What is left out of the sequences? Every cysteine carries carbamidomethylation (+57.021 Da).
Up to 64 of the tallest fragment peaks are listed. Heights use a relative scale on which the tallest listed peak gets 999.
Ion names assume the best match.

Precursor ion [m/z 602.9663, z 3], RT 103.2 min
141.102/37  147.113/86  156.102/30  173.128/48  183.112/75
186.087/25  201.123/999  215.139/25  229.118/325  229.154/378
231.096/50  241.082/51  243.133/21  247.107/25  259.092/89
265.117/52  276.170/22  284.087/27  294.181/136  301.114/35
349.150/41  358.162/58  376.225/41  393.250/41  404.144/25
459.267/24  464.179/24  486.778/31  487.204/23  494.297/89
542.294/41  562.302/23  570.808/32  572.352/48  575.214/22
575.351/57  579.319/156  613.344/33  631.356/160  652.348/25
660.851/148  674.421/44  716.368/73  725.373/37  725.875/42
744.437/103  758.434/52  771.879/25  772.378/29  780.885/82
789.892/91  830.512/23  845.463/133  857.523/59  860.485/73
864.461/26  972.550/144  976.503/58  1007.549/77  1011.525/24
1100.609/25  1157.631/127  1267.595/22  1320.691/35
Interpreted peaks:
  147.11 y1+
  294.18 y2+
  393.25 y3+
  494.30 y4+
  631.36 y5+
  744.44 y6+
  857.52 y7+
  972.55 y8+
  486.78 y8++
  1100.61 y9+
  1157.63 y10+
  579.32 y10++
  1320.69 y11+
  660.85 y11++
  725.37 y12++
  789.89 y13++
  229.12 b2+
  358.16 b3+
  487.20 b4+
  276.17 y2-H2O+
  376.23 y3-NH3+
  613.34 y5-H2O+
  542.29 y9-NH3++
  570.81 y10-NH3++
  716.37 y12-H2O++
  780.89 y13-H2O++
  201.12 a2+
  186.09 internal-GQ
  215.14 internal-LE-CO
  231.10 internal-EE-CO
  241.08 internal-EE-H2O
  243.13 internal-LE
  259.09 internal-EE
  301.11 internal-GQD
  349.15 internal-YGQ
  464.18 internal-YGQD
  725.88 y12++ 13C
Candidates, best first:
  DLEEYGQDLLHTVFK (99%)
PTMs: none
Calculated mass: 1805.8836 Da
Precursor error: -3.6 ppm
Bond coverage: 13 of 14
Protein match: Nicotinamide phosphoribosyltransferase (NAMPT, P43490)
Position in protein: 449-463
Organism: Homo sapiens
Measured neutral mass: 1805.877 Da

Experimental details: The sample was taken from Homo sapiens. Note that fragmentation was by HCD.